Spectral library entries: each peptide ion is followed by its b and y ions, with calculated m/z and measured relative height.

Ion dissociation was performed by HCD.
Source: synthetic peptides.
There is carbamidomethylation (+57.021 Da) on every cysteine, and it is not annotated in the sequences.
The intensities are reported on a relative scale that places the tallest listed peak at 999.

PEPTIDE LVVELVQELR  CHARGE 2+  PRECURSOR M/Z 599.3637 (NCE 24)
BEGIN PEAKS
175.119  70 (y1+)
213.160  809 (b2+)
288.203  80 (y2+)
312.228  170 (b3+)
379.232  30 (y6++)
417.246  120 (y3+)
441.271  230 (b4+)
443.753  20 (y7++)
493.287  380 (y8++)
542.822  20 (y9++)
545.304  360 (y4+)
554.355  170 (b5+)
644.373  500 (y5+)
653.423  70 (b6+)
757.457  460 (y6+)
781.482  20 (b7+)
886.499  559 (y7+)
910.524  30 (b8+)
985.568  999 (y8+)
1023.608  20 (b9+)
1084.636  40 (y9+)
END PEAKS

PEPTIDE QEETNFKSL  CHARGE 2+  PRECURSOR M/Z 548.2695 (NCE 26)
BEGIN PEAKS
132.102  512 (y1+)
219.134  999 (y2+)
258.108  375 (b2+)
347.229  712 (y3+)
355.198  62 (y6++)
387.151  100 (b3+)
419.719  50 (y7++)
439.206  50 (b7++)
482.722  212 (b8++)
494.297  549 (y4+)
602.242  50 (b5+)
608.340  599 (y5+)
709.388  637 (y6+)
749.310  137 (b6+)
838.430  624 (y7+)
877.405  62 (b7+)
967.473  187 (y8+)
END PEAKS

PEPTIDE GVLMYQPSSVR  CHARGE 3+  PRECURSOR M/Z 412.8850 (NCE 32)
BEGIN PEAKS
157.097  190 (b2+)
175.119  400 (y1+)
270.181  240 (b3+)
273.156  100 (y5++)
361.219  70 (y3+)
401.222  70 (b4+)
448.251  230 (y4+)
545.304  999 (y5+)
673.363  70 (y6+)
836.426  110 (y7+)
END PEAKS

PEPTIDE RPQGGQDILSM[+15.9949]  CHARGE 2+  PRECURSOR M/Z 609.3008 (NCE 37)
BEGIN PEAKS
166.053  380 (y1+)
253.085  470 (y2+)
254.161  50 (b2+)
366.169  40 (y3+)
370.178  50 (b7++)
382.220  20 (b3+)
426.720  10 (b8++)
496.263  20 (b5+)
624.321  50 (b6+)
739.348  999 (b7+)
852.432  290 (b8+)
965.516  150 (b9+)
1052.548  40 (b10+)
END PEAKS

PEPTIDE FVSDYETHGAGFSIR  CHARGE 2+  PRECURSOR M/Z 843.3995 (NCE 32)
BEGIN PEAKS
175.119  250 (y1+)
247.144  340 (b2+)
375.235  80 (y3+)
422.725  90 (y8++)
449.203  110 (b4+)
473.249  120 (y9++)
537.770  130 (y10++)
579.325  190 (y5+)
619.302  270 (y11++)
650.362  160 (y6+)
676.815  120 (y12++)
707.383  999 (y7+)
720.331  799 (y13++)
769.865  150 (y14++)
844.442  739 (y8+)
945.490  729 (y9+)
979.416  70 (b8+)
1036.437  90 (b9+)
1074.533  320 (y10+)
1237.596  240 (y11+)
1352.623  180 (y12+)
1439.655  639 (y13+)
END PEAKS

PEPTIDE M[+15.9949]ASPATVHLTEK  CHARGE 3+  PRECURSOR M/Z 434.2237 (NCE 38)
BEGIN PEAKS
147.113  869 (y1+)
219.080  849 (b2+)
276.155  320 (y2+)
306.112  140 (b3+)
314.177  470 (y5++)
363.711  210 (y6++)
377.203  899 (y3+)
414.235  150 (y7++)
449.753  200 (y8++)
490.287  779 (y4+)
498.280  240 (y9++)
627.346  999 (y5+)
726.414  370 (y6+)
827.462  579 (y7+)
898.499  539 (y8+)
END PEAKS

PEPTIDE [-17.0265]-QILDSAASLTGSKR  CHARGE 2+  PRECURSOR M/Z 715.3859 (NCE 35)
BEGIN PEAKS
175.119  320 (y1+)
225.123  50 (b2+)
303.214  70 (y2+)
338.207  500 (b3+)
374.719  70 (y7++)
390.246  70 (y3+)
410.238  110 (y8++)
445.756  90 (y9++)
447.267  360 (y4+)
453.234  460 (b4+)
489.272  240 (y10++)
540.266  320 (b5+)
546.786  150 (y11++)
548.315  619 (y5+)
603.328  80 (y12++)
611.304  100 (b6+)
661.399  370 (y6+)
682.341  60 (b7+)
748.431  969 (y7+)
769.373  10 (b8+)
819.468  999 (y8+)
890.505  460 (y9+)
977.537  390 (y10+)
1092.564  300 (y11+)
1205.648  30 (y12+)
END PEAKS

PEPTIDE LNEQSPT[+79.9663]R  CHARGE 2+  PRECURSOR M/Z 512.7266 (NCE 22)
BEGIN PEAKS
175.119  70 (y1+)
228.134  929 (b2+)
356.133  30 (y2+)
357.177  480 (b3+)
399.163  110 (y6++)
453.186  440 (y3+)
456.185  280 (y7++)
485.235  340 (b4+)
540.218  759 (y4+)
572.267  210 (b5+)
668.276  280 (y5+)
797.319  999 (y6+)
911.362  280 (y7+)
END PEAKS

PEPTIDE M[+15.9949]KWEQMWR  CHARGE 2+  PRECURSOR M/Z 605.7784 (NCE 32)
BEGIN PEAKS
175.119  130 (y1+)
276.138  210 (b2+)
361.198  80 (y2+)
375.174  60 (y5++)
462.217  100 (b3+)
492.239  100 (y3+)
532.261  90 (y7++)
591.260  10 (b4+)
620.297  190 (y4+)
749.340  490 (y5+)
850.359  20 (b6+)
935.419  999 (y6+)
1063.514  60 (y7+)
END PEAKS

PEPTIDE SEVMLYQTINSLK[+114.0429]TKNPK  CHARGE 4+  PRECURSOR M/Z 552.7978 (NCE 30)
BEGIN PEAKS
147.113  130 (y1+)
217.082  669 (b2+)
244.166  260 (y2+)
316.150  340 (b3+)
358.208  110 (y3+)
447.191  200 (b4+)
515.306  160 (y8++)
560.275  300 (b5+)
572.328  809 (y9++)
587.351  180 (y5+)
628.870  470 (y10++)
679.394  999 (y11++)
743.423  340 (y12++)
824.954  390 (y13++)
829.489  130 (y6+)
881.497  270 (y14++)
1029.605  70 (y8+)
1143.648  90 (y9+)
END PEAKS

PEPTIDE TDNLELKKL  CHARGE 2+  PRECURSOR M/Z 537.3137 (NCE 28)
BEGIN PEAKS
132.102  360 (y1+)
217.082  919 (b2+)
260.197  779 (y2+)
331.125  769 (b3+)
388.292  450 (y3+)
429.276  999 (y7++)
444.209  280 (b4+)
471.766  539 (b8++)
486.790  400 (y8++)
501.376  410 (y4+)
573.251  290 (b5+)
630.419  899 (y5+)
686.336  210 (b6+)
743.503  440 (y6+)
857.545  699 (y7+)
942.525  410 (b8+)
972.572  190 (y8+)
END PEAKS

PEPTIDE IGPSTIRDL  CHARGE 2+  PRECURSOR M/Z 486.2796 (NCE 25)
BEGIN PEAKS
171.113  60 (b2+)
401.227  999 (y7++)
403.230  30 (y3+)
420.732  50 (b8++)
429.738  230 (y8++)
516.314  40 (y4+)
617.362  90 (y5+)
704.394  110 (y6+)
801.446  120 (y7+)
858.468  310 (y8+)
END PEAKS

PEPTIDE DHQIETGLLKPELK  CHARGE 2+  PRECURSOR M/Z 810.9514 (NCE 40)
BEGIN PEAKS
147.113  220 (y1+)
253.093  999 (b2+)
260.197  250 (y2+)
381.152  599 (b3+)
389.239  30 (y3+)
486.292  420 (y4+)
494.236  150 (b4+)
614.387  80 (y5+)
623.278  40 (b5+)
724.326  20 (b6+)
727.471  20 (y6+)
781.348  40 (b7+)
894.432  50 (b8+)
1127.667  30 (y10+)
END PEAKS

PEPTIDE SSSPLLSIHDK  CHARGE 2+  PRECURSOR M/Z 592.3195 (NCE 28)
BEGIN PEAKS
147.113  40 (y1+)
175.071  80 (b2+)
262.103  20 (b3+)
262.140  80 (y2+)
359.156  20 (b4+)
399.199  110 (y3+)
413.245  30 (y7++)
461.771  999 (y8++)
472.240  40 (b5+)
505.287  509 (y9++)
512.283  60 (y4+)
548.803  40 (y10++)
585.324  20 (b6+)
599.315  330 (y5+)
712.399  340 (y6+)
825.483  140 (y7+)
922.536  470 (y8+)
1009.568  100 (y9+)
END PEAKS